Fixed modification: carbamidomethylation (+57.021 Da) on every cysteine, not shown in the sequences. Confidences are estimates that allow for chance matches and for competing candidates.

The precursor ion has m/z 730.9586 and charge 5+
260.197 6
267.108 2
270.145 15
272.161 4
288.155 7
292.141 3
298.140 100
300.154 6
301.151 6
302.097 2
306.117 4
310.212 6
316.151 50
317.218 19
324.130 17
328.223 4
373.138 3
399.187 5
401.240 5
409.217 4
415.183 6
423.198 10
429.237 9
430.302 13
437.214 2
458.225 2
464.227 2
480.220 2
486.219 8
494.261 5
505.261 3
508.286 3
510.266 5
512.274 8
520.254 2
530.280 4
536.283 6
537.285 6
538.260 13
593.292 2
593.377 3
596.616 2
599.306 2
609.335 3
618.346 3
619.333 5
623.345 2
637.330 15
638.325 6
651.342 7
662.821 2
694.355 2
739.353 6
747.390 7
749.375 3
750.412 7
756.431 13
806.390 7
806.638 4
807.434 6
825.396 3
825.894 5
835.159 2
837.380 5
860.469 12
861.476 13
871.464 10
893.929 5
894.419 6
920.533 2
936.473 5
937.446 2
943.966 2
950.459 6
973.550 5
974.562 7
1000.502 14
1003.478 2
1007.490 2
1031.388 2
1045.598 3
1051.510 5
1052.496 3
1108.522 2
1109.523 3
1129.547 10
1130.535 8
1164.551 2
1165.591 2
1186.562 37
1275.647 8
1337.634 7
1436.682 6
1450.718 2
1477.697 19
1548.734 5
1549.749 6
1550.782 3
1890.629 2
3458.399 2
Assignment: DSLITLGEHVGLEDGTGAVHTAPGHGEEDYYLGLK (confident)
Modified residues: none; Explained intensity: 64%; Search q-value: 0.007; Precursor neutral mass: 3649.757 Da
Interpreted peaks:
  260.197 y_2
  267.108 int(EH)
  270.145 int(TAP)
  272.161 int(TLG)
  288.155 a_3
  292.141 int(PGH)
  298.140 b_3-H2O
  300.154 int(LGE)
  302.097 int(EDG)
  306.117 int(GEH-H2O)
  310.212 int(LIT-H2O)
  316.151 b_3
  317.218 y_3
  324.130 int(GEH)
  328.223 int(LIT)
  401.240 a_4
  409.217 int(AVHT)
  415.183 int(GLED)
  423.198 int(GEHV)
  429.237 b_4
  430.302 y_4
  437.214 int(LGEH)
  512.274 b_5-H2O
  530.280 b_5
  593.377 y_5
  609.335 b_12-H2O^2
  618.346 b_12^2
  739.353 y_13^2
  756.431 y_6
  825.396 y_15^2
  825.894 y_15^2+i
  871.464 y_7
  893.929 y_16^2
  894.419 y_16^2+i
  1000.502 y_8
  1003.478 y_29^3
  1007.490 y_19^2
  1129.547 y_9
  1130.535 y_9+i
  1186.562 y_10
  1477.697 y_13
  1548.734 y_14
  1549.749 y_14+i

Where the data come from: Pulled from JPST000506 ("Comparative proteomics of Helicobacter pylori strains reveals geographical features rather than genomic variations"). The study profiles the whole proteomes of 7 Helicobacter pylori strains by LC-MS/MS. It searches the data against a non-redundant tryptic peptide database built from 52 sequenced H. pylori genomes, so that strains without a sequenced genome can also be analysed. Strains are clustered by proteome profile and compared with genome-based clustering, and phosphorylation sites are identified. Bacterial cell lysates digested with trypsin, with phosphopeptide analysis; LC-MS/MS on Q Exactive and TripleTOF 5600 instruments. Sample details: organism: Helicobacter pylori. The protease here was trypsin.